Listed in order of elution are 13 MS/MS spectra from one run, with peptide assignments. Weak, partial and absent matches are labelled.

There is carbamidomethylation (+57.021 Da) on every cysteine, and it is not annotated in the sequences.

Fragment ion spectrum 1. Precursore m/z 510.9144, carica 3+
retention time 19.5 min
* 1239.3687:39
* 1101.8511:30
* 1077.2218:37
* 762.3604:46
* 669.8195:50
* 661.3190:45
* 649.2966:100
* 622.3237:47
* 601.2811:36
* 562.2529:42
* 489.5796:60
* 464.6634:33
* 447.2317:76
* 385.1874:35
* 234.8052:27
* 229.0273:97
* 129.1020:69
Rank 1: KELNHM[Oxidation]LSDTGNR 90%
Modifications: oxidation on M6
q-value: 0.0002
Residues the ladder does not order: K1-H5, T10-R13
Peak labels:
- y(6), 649.2966
- y(4), 447.2317
- p-CH4SO(3+), 489.5796
- b(12)-H2O(2+), 669.8195
- b(5), 622.3237
- y(7), 762.3604
- y(5), 562.2529
- b(6)(2+), 385.1874

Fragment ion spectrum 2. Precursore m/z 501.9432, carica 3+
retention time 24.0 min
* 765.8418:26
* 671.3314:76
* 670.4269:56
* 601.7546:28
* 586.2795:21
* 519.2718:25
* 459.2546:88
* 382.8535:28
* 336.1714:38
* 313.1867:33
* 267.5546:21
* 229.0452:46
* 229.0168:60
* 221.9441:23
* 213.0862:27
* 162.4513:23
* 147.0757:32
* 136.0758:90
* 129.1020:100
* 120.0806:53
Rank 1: KKLASAAYPDPSKQ 90%
Modifications: none
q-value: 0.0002
Residues the ladder does not order: L3-A7, P9-D10, P11-K13
Peak labels:
- b(2)(2+), 129.1020
- immonium Y, 136.0758
- y(4), 459.2546
- y(6), 671.3314
- b(7), 670.4269
- y(6)(2+), 336.1714
- int. PSK, 313.1867
- y(1), 147.0757
- int. PD, 213.0862

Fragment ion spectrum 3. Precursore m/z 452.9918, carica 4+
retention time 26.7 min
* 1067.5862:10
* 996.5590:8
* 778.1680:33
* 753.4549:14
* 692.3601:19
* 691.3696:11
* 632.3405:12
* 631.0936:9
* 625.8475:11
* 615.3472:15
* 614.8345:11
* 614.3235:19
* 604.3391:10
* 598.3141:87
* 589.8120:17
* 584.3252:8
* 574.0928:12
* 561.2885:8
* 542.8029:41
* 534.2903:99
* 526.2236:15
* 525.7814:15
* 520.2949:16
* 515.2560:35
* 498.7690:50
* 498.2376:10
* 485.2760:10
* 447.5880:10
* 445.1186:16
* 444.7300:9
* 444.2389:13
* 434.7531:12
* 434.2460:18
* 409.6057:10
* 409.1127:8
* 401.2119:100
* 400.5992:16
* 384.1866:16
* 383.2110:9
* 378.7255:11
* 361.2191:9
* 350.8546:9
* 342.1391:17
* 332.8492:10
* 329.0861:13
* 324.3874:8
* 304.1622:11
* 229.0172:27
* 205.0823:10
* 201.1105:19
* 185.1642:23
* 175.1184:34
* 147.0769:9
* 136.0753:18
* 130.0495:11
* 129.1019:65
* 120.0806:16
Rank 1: KLRAFHNEAQVNPER 99%
Modifications: none
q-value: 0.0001
Residues the ladder does not order: K1-H6
Peak labels:
- y(3), 401.2119
- b(9)(2+), 534.2903
- b(10)(2+), 598.3141
- b(8)(2+), 498.7690
- y(4), 515.2560
- y(1), 175.1184
- y(3)(2+), 201.1105
- y(5), 614.3235
- b(7)(2+), 434.2460
- b(10)-NH3(2+), 589.8120
- immonium F, 120.0806
- y(3)-NH3, 384.1866
- b(9)-NH3(2+), 525.7814
- b(6), 753.4549
- y(2), 304.1622
- b(8)(3+), 332.8492
- b(9), 1067.5862
- y(4)-NH3, 498.2376

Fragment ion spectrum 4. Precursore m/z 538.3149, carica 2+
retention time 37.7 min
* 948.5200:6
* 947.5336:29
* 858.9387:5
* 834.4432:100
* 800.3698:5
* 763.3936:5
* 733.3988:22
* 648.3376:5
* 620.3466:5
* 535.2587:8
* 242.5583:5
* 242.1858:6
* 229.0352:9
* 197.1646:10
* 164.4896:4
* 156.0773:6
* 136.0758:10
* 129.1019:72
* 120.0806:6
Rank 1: KITGGYRLPA 90%
Modifications: none
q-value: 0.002
Residues the ladder does not order: G4-Y6, R7-A10
Peak labels:
- y(8), 834.4432
- y(9), 947.5336
- y(7), 733.3988
- immonium Y, 136.0758
- b(2), 242.1858
- b(6), 620.3466

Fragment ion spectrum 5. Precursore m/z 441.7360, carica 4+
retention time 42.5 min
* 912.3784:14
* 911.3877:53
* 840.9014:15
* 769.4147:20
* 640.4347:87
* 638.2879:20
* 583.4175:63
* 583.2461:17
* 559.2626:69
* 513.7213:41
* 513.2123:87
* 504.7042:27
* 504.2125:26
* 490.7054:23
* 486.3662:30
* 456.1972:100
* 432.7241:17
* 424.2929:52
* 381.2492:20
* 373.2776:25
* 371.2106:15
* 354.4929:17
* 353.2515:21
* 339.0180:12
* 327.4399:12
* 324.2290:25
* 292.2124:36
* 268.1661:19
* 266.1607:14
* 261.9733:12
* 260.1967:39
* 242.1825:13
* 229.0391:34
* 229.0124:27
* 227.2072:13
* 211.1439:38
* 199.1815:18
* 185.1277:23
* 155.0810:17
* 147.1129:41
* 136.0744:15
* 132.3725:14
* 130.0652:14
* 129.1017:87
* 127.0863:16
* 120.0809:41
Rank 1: KHNEETGDNVGPLIIK 99%
Modifications: none
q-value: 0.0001
Residues the ladder does not order: K1-H2, N3-E5, T6-D8
Peak labels:
- b(8)(2+), 456.1972
- y(1)-H2O, 129.1017
- b(9)(2+), 513.2123
- y(6), 640.4347
- y(5), 583.4175
- b(8), 911.3877
- y(1), 147.1129
- y(2), 260.1967
- int. PL, 211.1439
- y(5)(2+), 292.2124
- y(4), 486.3662
- b(9)-NH3(2+), 504.7042
- b(9)-H2O(2+), 504.2125
- y(3), 373.2776
- int. PLI, 324.2290
- b(5), 638.2879
- int. GPLI, 381.2492
- int. GPL, 268.1661
- int. GP, 155.0810
- int. GP-CO, 127.0863
- b(2), 266.1607

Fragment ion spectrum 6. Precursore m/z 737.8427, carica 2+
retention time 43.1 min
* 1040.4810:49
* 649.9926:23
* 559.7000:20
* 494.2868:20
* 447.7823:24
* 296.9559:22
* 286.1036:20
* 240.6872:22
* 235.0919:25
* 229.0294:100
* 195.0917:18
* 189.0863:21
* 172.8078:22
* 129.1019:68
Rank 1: KGYGYGQGAGTLSTD 60%; another sequence or form 40%
Peak labels:
- b(11), 1040.4810
- y(2), 235.0919

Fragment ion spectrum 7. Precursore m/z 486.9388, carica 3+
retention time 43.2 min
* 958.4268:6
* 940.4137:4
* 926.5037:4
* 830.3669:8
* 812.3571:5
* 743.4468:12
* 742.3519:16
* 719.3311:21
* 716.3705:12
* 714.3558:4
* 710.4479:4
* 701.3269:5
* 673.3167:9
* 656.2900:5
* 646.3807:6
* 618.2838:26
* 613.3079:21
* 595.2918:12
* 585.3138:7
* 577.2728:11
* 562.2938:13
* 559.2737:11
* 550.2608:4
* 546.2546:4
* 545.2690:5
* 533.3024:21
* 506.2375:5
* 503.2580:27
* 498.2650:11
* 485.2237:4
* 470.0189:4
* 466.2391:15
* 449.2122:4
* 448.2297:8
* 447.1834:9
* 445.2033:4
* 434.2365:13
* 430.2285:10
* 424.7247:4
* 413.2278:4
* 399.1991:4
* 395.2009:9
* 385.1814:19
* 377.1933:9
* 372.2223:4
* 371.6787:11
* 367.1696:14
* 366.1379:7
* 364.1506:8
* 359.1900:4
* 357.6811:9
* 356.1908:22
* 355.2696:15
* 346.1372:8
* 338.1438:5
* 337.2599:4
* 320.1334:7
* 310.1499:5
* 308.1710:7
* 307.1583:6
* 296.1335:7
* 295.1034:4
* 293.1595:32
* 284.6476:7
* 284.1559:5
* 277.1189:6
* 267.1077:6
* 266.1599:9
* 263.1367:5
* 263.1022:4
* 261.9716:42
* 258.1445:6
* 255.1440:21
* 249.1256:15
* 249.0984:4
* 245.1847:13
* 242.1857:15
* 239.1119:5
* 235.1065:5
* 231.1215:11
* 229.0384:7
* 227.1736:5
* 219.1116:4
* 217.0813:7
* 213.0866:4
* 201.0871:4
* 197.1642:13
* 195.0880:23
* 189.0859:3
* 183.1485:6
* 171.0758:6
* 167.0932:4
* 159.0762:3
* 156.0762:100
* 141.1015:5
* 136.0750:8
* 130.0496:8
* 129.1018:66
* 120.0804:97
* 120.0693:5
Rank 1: KYGVNPGPIVGTTR 90%
Modifications: none
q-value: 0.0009
Residues the ladder does not order: K1-N5, P6-G7, G11-R14
Peak labels:
- y(5), 533.3024
- y(4), 434.2365
- b(5), 562.2938
- b(7), 716.3705
- y(7), 743.4468
- immonium Y, 136.0750
- y(6), 646.3807
- b(5)-NH3, 545.2690
- b(9), 926.5037
- y(7)(2+), 372.2223
Likely co-fragmented peptide: KHEAFETDFTVH (3+), giving y(1) 156.0762, y(2) 255.1440, b(2) 266.1599, y(3) 356.1908, b(3) 395.2009, b(4) 466.2391, y(4) 503.2580, b(5) 613.3079, y(5) 618.2838, y(6) 719.3311, b(6) 742.3519, b(8) 958.4268

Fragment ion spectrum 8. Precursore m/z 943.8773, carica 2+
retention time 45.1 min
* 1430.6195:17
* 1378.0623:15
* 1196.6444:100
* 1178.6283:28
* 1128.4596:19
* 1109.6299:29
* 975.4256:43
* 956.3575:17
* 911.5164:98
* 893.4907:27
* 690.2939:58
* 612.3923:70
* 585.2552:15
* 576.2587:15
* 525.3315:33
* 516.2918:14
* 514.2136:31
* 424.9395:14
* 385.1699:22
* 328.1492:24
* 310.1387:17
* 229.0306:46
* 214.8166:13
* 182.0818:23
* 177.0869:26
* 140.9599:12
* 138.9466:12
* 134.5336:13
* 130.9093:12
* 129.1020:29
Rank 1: KSDSGTYGCTATSNMGSY 60%; another sequence or form 40%
Peak labels:
- y(1), 182.0818
- b(11), 1128.4596
- b(6), 576.2587
Likely co-fragmented peptide: KPVTVSPTTPTSPTEGEAS (2+), giving y(2) 177.0869, y(7) 690.2939, b(9) 911.5164, y(10) 975.4256, b(12) 1196.6444

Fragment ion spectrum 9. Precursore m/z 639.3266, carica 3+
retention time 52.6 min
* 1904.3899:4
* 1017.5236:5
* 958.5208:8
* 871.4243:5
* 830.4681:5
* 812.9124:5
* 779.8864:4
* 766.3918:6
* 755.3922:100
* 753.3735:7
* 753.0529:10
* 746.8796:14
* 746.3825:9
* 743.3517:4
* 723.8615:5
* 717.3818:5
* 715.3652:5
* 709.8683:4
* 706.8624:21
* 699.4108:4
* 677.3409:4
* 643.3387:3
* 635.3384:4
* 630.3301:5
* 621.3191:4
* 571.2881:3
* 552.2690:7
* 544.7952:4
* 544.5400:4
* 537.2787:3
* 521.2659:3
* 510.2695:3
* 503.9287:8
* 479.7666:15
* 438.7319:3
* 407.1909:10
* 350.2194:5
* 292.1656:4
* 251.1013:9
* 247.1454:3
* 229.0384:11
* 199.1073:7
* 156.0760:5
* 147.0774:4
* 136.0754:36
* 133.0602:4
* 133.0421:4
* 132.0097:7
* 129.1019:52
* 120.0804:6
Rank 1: KYDPPLEDGAMPSARLR 99%
Modifications: none
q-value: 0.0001
Residues the ladder does not order: K1-Y2, P5-E7, G9-A10, P12-L16
Peak labels:
- y(14)(2+), 755.3922
- immonium Y, 136.0754
- y(13)(2+), 706.8624
- y(9)(2+), 479.7666
- y(14)-NH3(2+), 746.8796
- b(3), 407.1909
- y(14)-H2O(2+), 746.3825
- y(9), 958.5208
- y(14)(3+), 503.9287
- int. PPLED, 552.2690
- y(15)(2+), 812.9124
- y(6)(2+), 350.2194
- y(7), 830.4681
- b(16)(2+), 871.4243
- b(2), 292.1656
- y(10)(2+), 537.2787

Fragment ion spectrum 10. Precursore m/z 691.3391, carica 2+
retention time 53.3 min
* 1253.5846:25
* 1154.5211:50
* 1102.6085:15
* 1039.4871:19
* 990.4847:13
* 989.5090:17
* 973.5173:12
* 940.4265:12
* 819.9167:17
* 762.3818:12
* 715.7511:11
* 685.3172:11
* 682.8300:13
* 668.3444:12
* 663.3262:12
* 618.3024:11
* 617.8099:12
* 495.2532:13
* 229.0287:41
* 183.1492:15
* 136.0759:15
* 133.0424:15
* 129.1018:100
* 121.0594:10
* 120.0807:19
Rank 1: KVDVFREDLCT 99%
Modifications: only the fixed ones
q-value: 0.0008
Residues the ladder does not order: F5-D8, C10-T11
Peak labels:
- y(9), 1154.5211
- y(10), 1253.5846
- y(8), 1039.4871
- immonium F, 120.0807
- b(8), 989.5090
- b(9), 1102.6085
- immonium C(cam), 133.0424
- b(8)(2+), 495.2532
- p-NH3(2+), 682.8300
- y(7), 940.4265

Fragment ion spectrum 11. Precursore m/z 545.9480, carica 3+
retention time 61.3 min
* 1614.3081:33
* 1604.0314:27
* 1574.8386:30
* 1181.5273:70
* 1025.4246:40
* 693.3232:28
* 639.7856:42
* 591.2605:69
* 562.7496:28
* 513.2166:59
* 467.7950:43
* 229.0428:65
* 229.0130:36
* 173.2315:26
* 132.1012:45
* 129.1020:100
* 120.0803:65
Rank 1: KHNEETGDNVGPLII 90%
Modifications: none
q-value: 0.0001
Residues the ladder does not order: K1-N9
Peak labels:
- b(11)(2+), 591.2605
- b(9)(2+), 513.2166
- y(1), 132.1012
- b(12)(2+), 639.7856
- b(9), 1025.4246
- b(10)(2+), 562.7496

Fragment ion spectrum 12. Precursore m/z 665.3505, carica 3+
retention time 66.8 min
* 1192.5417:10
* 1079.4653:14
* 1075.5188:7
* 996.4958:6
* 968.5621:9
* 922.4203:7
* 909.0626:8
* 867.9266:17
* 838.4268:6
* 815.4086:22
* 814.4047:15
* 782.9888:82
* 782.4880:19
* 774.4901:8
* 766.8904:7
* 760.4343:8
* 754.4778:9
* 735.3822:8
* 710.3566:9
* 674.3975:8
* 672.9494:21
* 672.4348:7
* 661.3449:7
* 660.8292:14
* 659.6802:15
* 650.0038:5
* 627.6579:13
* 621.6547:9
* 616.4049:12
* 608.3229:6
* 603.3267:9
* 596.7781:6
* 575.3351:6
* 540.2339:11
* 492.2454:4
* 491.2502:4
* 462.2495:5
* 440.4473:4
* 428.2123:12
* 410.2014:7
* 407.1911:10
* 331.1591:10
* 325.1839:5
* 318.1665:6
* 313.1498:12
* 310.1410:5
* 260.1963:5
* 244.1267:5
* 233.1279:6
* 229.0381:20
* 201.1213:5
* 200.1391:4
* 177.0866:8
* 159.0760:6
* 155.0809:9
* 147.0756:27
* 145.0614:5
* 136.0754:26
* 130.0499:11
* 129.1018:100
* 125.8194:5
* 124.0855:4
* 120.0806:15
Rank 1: KEDRYEEEIKVLSDKL 90%
Modifications: none
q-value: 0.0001
Residues the ladder does not order: K1-E8, S13-D14, K15-L16
Peak labels:
- immonium Y, 136.0754
- b(14)(2+), 867.9266
- p-NH3(3+), 659.6802
- b(8), 1079.4653
- b(10)(2+), 660.8292
- int. SDK-H2O, 313.1498
- b(8)(2+), 540.2339
- int. SDK, 331.1591
- b(9), 1192.5417
- b(11)(2+), 710.3566
- y(6), 674.3975
- b(12)(2+), 766.8904
- b(9)(2+), 596.7781
- y(5), 575.3351
- y(2), 260.1963
- y(4), 462.2495

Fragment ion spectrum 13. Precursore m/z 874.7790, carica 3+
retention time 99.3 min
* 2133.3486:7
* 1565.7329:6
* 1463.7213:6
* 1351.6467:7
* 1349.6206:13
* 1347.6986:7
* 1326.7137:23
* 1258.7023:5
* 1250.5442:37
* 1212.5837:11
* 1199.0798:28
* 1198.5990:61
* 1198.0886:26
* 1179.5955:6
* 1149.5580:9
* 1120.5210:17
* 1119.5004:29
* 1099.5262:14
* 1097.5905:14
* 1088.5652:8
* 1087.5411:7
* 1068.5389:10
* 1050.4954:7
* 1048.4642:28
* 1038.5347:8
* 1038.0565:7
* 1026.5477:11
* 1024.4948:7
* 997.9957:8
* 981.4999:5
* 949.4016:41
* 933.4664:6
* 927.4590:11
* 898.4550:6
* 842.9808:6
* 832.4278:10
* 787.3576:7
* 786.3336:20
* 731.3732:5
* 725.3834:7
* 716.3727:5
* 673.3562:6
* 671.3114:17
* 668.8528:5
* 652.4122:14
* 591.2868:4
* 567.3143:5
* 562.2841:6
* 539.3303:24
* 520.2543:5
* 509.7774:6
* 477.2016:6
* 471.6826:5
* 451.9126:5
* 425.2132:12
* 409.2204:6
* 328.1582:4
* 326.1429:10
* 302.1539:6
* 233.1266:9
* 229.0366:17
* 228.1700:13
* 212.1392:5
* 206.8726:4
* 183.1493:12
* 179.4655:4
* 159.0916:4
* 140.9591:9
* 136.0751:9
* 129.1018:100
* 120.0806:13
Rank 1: KVPYSELGGKTLVMAVYDFDRFS 99%
Modifications: none
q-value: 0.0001
Residues the ladder does not order: K1-V2, Y4-S5, E6-L12, F19-D20, R21-S23
Peak labels:
- y(21)(2+) iso1, 1198.5990
- y(7), 949.4016
- y(10), 1250.5442
- y(9), 1119.5004
- y(8), 1048.4642
- y(21)(2+), 1198.0886
- y(6), 786.3336
- y(5), 671.3114
- b(2), 228.1700
- immonium F, 120.0806
- y(11), 1349.6206
- immonium Y, 136.0751
- y(20)(2+), 1149.5580
- y(18)(2+), 1024.4948
- y(3), 409.2204
- int. VMA, 302.1539

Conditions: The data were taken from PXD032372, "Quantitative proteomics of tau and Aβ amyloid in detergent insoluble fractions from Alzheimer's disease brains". Sample organism: Homo sapiens. Recorded for this sample: material: frontal cortex; clinical group: Alzheimer's disease. Proteins were subjected to digestion with Lys-N. The spectra come from Orbitrap Eclipse, and fragmentation was by HCD.